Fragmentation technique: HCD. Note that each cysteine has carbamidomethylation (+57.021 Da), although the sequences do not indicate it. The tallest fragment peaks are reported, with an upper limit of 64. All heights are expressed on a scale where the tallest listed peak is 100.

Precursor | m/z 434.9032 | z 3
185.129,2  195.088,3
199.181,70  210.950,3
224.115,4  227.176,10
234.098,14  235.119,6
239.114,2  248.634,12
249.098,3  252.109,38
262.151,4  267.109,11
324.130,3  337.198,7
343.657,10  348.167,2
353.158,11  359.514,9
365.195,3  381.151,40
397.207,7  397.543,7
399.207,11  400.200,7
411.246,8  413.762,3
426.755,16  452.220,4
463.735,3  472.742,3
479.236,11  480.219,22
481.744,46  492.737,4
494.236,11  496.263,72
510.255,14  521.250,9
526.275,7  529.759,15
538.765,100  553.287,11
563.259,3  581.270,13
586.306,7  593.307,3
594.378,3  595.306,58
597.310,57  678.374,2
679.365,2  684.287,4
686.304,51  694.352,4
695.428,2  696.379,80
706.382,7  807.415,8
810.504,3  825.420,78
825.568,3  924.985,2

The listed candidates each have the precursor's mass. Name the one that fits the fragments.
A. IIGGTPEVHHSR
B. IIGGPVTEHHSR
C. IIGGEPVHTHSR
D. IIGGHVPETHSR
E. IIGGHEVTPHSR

The peptide is IIGGHEVTPHSR (E). Ion types: b and y; matched: 7 for A, 7 for B, 7 for C, 8 for D and 13 for E.

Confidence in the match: high, 99%
What each peak is:
262.151,y2
399.207,y3
496.263,y4
248.634,y4(2+)
597.310,y5
696.379,y6
825.420,y7
481.744,y8(2+)
510.255,y9(2+)
538.765,y10(2+)
359.514,y10(3+)
595.306,y11(2+)
397.207,y11(3+)
227.176,b2
706.382,b7
479.236,y4-NH3
678.374,y6-H2O
807.415,y7-H2O
472.742,y8-H2O(2+)
529.759,y10-H2O(2+)
586.306,y11-H2O(2+)
199.181,a2
195.088,internal-GH
235.119,internal-PH
239.114,internal-HE-CO
249.098,internal-HE-H2O
252.109,internal-GGH
267.109,internal-HE
324.130,internal-GHE
365.195,internal-IGGH
381.151,internal-GGHE
397.543,y11(3+) 13C